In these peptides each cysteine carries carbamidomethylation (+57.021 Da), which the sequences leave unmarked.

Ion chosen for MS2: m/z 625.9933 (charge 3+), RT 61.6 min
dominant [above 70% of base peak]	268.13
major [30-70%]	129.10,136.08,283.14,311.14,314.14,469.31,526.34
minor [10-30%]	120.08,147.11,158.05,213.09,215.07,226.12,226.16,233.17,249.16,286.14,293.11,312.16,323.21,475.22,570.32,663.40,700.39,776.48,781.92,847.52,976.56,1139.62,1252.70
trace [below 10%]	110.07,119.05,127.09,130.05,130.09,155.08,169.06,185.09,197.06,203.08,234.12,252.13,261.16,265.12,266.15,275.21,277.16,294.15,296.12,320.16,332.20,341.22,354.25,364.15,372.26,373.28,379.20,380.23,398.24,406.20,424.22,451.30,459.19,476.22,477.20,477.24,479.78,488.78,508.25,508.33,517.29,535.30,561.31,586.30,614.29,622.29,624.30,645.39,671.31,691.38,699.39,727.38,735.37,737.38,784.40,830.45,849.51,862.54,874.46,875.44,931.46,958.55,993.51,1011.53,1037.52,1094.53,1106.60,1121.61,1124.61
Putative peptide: (ac)-DGVYFLYEALHGPPKK (secure)
Mods: acetylation on the N-terminus; Chemical formula: C90H130N20O24; Matched intensity: 70%; Cleavages seen: 15 of 15; Measured neutral mass: 1874.958 Da; Order not shown by the fragments: none
Annotated peaks:
Imm-Y	136.08
int YF-CO	283.14
y5	526.34
b3	314.14
int YF	311.14
y4	469.31
y1-H2O	129.10
y10	1139.62
y6	663.40
y9	976.56
y8	847.52
a3	286.14
Imm-F	120.08
int PK	226.16
int PPK	323.21
b2	215.07
y10^2	570.32
y13^2	781.92
y7	776.48
int FL-CO	233.17
y1	147.11
y11	1252.70
y12^2	700.39
int YE	293.11
int LY-CO	249.16
b1	158.05
b3-H2O	296.12
int YEA	364.15
y7-NH3^2	380.23
y1-NH3	130.09
b2-H2O	197.06
y3	372.26
y4-H2O	451.30
int LY	277.16
int FL	261.16
y9-H2O	958.55
b4	477.20
Imm-H	110.07
int YE-CO	265.12
a1	130.05
int GP	155.08
b4-H2O	459.19
int GPP	252.13
y9^2	488.78
y2	275.21
y6^2	332.20
int LYE	406.20
int GP-CO	127.09
y12-H2O^2	691.38
y10-H2O^2	561.31
y10-H2O	1121.61
y3-H2O	354.25
y9-H2O^2	479.78

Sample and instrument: The specimen is from Homo sapiens. Proteolysis: trypsin. Spectra were acquired by HCD fragmentation.